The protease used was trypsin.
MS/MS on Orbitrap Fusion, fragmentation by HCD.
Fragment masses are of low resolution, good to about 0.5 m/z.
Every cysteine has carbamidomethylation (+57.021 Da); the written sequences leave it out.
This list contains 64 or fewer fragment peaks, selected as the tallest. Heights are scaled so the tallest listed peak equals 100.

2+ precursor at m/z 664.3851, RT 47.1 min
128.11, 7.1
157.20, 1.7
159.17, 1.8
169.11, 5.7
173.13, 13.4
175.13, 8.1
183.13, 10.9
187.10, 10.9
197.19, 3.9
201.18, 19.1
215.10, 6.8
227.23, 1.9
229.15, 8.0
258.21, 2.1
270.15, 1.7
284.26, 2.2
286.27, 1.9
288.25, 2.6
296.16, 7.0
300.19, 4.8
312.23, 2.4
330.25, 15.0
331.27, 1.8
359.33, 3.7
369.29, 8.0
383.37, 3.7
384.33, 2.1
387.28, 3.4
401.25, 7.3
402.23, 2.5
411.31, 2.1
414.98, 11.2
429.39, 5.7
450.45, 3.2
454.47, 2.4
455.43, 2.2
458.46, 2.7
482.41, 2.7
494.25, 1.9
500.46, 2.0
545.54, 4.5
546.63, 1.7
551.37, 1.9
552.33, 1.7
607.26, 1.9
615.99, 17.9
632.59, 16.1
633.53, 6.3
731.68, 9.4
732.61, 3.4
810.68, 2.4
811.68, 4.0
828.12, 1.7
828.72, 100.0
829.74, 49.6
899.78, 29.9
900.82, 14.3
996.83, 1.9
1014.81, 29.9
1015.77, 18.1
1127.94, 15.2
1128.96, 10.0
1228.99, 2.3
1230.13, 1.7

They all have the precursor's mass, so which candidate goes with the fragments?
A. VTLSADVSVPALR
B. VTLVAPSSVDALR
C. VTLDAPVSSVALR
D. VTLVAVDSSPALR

The answer is C. For the b and y ions, the match counts are 8 for A, 9 for B, 17 for C and 8 for D.

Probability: 99%
What each peak is: y(1) = 175.13 | b(2) = 201.18 | y(3) = 359.33 | b(4)-H2O = 411.31 | y(8)^2+ = 414.98 | b(4) = 429.39 | y(9)^2+ = 450.45 | y(4) = 458.46 | b(5)-H2O = 482.41 | b(5) = 500.46 | y(5) = 545.54 | y(5) M+1 = 546.63 | y(6) = 632.59 | y(6) M+1 = 633.53 | y(7) = 731.68 | y(7) M+1 = 732.61 | y(8)-H2O = 810.68 | y(8)-NH3 = 811.68 | y(8) = 828.72 | y(8) M+1 = 829.74 | y(9) = 899.78 | y(9) M+1 = 900.82 | y(10) = 1014.81 | y(10) M+1 = 1015.77 | y(11) = 1127.94 | y(11) M+1 = 1128.96 | y(12) = 1228.99 | y(12) M+1 = 1230.13